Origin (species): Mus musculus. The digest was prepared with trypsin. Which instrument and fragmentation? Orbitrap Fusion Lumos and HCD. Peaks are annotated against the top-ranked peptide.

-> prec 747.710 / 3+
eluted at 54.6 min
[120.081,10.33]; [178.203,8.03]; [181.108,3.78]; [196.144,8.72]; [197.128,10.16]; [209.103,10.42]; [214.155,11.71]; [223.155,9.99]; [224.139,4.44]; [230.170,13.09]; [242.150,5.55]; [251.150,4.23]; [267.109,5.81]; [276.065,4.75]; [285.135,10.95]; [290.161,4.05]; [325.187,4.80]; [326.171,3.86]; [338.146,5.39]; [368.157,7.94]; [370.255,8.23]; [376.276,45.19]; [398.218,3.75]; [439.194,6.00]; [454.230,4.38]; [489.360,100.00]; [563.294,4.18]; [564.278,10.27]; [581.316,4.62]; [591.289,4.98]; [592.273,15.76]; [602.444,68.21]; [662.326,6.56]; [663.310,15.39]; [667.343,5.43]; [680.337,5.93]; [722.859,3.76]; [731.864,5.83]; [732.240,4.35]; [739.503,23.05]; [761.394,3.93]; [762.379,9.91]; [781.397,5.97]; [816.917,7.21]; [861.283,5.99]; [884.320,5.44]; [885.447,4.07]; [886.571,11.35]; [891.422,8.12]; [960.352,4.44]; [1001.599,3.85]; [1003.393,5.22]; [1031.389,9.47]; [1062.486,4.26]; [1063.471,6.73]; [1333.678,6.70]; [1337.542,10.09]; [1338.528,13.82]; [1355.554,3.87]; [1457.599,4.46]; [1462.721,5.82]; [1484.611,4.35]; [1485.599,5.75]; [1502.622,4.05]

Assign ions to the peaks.
120.081 is F immonium, 181.108 is int HA-CO, 209.103 is int HA, 214.155 is a2, 223.155 is int HI-CO, 224.139 is b2-H2O, 230.170 is tag ion, 242.150 is b2, 251.150 is int HI, 267.109 is int EH, 276.065 is int DC[Carbamidomethyl], 285.135 is int FH, 325.187 is b3-H2O, 326.171 is b3-NH3, 338.146 is int EHA, 368.157 is int TEH, 370.255 is y4++, 376.276 is y1, 398.218 is int FHI, 439.194 is int TEHA, 454.230 is b4-H2O, 489.360 is y2, 581.316 is y7++, 591.289 is b5-H2O, 592.273 is b5-NH3, 602.444 is y3, 662.326 is b6-H2O, 663.310 is b6-NH3, 667.343 is y9++, 680.337 is b6, 722.859 is y10-H2O++, 731.864 is y10++, 739.503 is y4, 761.394 is b7-H2O, 762.379 is b7-NH3, 781.397 is y11++, 816.917 is y12++, 885.447 is y13++, 886.571 is y5, 891.422 is b8-NH3, 1001.599 is y6, 1062.486 is b10-H2O, 1063.471 is b10-NH3, 1333.678 is y9, 1337.542 is b12-H2O, 1338.528 is b12-NH3, 1355.554 is b12, 1462.721 is y10, 1484.611 is b13-H2O, 1485.599 is b13-NH3, 1502.622 is b13

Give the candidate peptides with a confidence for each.
QLTEHAVEGDC[Carbamidomethyl]DFHILK[TMT6plex]
Estimated confidence: 99%

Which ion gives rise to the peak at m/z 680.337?
The m/z 680.337 peak is b6, meaning the first 6 residues (QLTEHA), charge 1+.

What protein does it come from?
Alpha-2-HS-glycoprotein (Ahsg, P29699), residues 104 to 120.